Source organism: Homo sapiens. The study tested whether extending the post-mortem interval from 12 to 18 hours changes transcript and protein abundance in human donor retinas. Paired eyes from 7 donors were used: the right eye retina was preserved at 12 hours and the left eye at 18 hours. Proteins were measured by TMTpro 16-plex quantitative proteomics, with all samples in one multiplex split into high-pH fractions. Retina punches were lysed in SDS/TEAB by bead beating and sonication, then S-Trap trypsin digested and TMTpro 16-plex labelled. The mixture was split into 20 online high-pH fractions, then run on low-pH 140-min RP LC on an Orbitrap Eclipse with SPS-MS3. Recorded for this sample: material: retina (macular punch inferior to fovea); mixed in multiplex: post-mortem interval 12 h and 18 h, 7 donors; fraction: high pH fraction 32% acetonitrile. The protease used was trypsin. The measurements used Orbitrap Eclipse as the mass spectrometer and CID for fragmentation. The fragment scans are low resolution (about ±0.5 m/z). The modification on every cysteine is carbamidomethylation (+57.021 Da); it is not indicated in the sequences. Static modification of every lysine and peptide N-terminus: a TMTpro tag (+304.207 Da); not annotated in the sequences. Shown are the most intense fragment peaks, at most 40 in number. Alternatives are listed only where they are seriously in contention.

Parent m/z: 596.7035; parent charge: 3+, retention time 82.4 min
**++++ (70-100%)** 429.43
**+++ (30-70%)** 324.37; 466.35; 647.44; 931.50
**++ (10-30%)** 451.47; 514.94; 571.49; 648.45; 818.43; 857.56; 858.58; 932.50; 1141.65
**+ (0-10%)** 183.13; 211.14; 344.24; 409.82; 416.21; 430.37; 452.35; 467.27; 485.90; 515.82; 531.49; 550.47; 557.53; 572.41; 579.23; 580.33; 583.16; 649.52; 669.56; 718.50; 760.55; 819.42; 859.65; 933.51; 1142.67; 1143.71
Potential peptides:
  DLGPMIPLPVK, 99%
PTMs: only the fixed ones | Calculated monoisotopic mass: 1787.0876 Da | Backbone bonds with an ion: 7 of 10 | Precursor neutral mass: 1787.089 Da
Ions assigned:
  451.47 y1
  550.47 y2
  647.44 y3
  324.37 y3(2+)
  760.55 y4
  857.56 y5
  429.43 y5(2+)
  485.90 y6(2+)
  344.24 b4(2+)
  818.43 b5
  409.82 b5(2+)
  931.50 b6
  466.35 b6(2+)
  514.94 b7(2+)
  1141.65 b8
  571.49 b8(2+)
  669.56 b10(2+)
  452.35 y1+i
  648.45 y3+i
  819.42 b5+i
  858.58 y5+i
  932.50 b6+i
  1142.67 b8+i